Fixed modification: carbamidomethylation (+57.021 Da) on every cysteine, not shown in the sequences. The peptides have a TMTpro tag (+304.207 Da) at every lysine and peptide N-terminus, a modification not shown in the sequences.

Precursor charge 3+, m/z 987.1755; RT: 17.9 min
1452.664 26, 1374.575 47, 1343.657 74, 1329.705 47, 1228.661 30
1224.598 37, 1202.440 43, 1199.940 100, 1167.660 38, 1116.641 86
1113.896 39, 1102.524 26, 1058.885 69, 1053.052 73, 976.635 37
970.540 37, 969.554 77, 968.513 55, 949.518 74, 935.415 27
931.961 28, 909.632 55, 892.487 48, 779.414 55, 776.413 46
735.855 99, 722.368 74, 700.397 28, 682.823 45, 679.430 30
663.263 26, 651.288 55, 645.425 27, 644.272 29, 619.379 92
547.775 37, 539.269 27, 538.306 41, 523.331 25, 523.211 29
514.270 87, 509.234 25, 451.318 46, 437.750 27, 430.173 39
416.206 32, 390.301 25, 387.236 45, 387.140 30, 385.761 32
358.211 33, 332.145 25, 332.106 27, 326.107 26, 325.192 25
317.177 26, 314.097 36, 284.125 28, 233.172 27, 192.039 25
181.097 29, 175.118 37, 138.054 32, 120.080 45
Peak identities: 175.118 y1 +R; 514.270 y4 +PQN; 969.554 y9; 1228.661 y12 +TAS; 1329.705 y13 +T; 619.379 b4; 779.414 b5 +C; 892.487 b6 +I; 968.513 y18-NH3^2; 314.097 internal DSE-H2O; 332.106 internal DSE; 120.080 F immonium
Candidates:
1. ASGVCIDSEFFLTTASGVSVLPQNR (confidence 90%)
PTMs: only the fixed ones
Molecular formula: C123[13C]7H208N32[15N]2O42S
Calculated monoisotopic mass: 2958.5082 Da
Precursor error: -1.2 ppm
Share of listed intensity explained: 23%
Cleavages seen: 8 of 24
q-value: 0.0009
Source protein: Secernin-1 (SCRN1, Q12765)
Organism: Homo sapiens
Observed mass: 2958.505 Da
Residues the ladder does not order: A1-V4, D7-L12, T14-S16, G17-L21, P22-N24

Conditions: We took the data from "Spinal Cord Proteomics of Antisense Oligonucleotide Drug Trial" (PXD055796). Organism(s): Homo sapiens. The sample: run type: fraction series; material: spinal cord tissue; extract: high-pH reversed-phase peptide fraction; fraction: 05. The proteins underwent trypsin digestion. Which instrument and fragmentation? Orbitrap Astral and HCD.